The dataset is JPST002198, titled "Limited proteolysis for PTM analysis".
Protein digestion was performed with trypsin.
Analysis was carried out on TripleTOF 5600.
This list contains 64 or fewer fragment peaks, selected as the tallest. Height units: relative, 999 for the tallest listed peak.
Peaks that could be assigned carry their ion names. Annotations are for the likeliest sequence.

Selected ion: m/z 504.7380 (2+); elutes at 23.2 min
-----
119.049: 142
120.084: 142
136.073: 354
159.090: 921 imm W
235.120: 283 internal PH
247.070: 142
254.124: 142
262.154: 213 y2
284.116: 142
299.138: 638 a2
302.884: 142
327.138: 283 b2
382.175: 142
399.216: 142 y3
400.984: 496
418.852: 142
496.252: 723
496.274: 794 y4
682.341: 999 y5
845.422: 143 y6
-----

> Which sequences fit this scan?
YYWPHSR
Assignment confidence: high, 98%

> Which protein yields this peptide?
D-tagatose-1,6-bisphosphate aldolase subunit GatZ (gatZ, Q8X7H4, Escherichia coli), residues 351 to 357.

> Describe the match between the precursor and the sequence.
theoretical_mz=504.7380; error=+0.1 ppm.